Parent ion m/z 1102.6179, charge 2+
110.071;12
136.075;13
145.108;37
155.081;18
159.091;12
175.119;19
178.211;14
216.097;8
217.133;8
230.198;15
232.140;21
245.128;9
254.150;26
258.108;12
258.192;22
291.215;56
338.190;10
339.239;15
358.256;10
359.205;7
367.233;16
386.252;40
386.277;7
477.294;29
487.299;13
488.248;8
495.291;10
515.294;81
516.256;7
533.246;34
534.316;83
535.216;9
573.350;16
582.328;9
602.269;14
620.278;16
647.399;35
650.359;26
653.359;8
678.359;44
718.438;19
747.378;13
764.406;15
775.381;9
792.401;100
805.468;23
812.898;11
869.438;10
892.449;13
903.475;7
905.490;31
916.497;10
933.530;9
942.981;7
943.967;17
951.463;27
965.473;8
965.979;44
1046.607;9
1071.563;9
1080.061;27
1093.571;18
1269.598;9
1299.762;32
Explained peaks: 136.075 is Y immonium | 145.108 is intact tag | 155.081 is internal-PG | 159.091 is W immonium | 216.097 is internal-QS | 230.198 is a1 | 254.150 is internal-PGV | 258.108 is internal-QE | 258.192 is b1 | 291.215 is y1 | 358.256 is a2 | 367.233 is internal-IPGV | 386.252 is b2 | 477.294 is y2 | 487.299 is a3 | 488.248 is internal-YNIP | 495.291 is internal-PGVIQ | 515.294 is b3 | 534.316 is y3 | 535.216 is internal-QEYN | 573.350 is y9++ | 582.328 is internal-PGVIQS | 647.399 is y4 | 650.359 is a4 | 678.359 is b4 | 718.438 is y5 | 764.406 is a5 | 775.381 is b5-NH3 | 792.401 is b5 | 805.468 is y6 | 905.490 is b6 | 916.497 is y7-NH3 | 933.530 is y7 | 1046.607 is y8 | 1299.762 is y11
Best hit: (itraq4)-LQEYNIPGVIQSAIGWK(itraq4) - almost certain, 99%
Chemical formula: C97[13C]6H162N24[15N]2O27
Calculated mass: 2203.2245 Da
Intensity explained: 68%
Bond coverage: 15 of 16
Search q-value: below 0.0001
Organism: Mus musculus
Residues whose order the peaks leave open: P7-G8

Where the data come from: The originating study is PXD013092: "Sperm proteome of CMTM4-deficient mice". In terms of species, the sample is from Mus musculus. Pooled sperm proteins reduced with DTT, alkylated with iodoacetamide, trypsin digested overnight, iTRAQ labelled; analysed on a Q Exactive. Conditions of this sample: material: sperm; itraq mix: Cmtm4 knockout and wild type. Enzyme used for proteolysis: trypsin. Instrument | Q Exactive.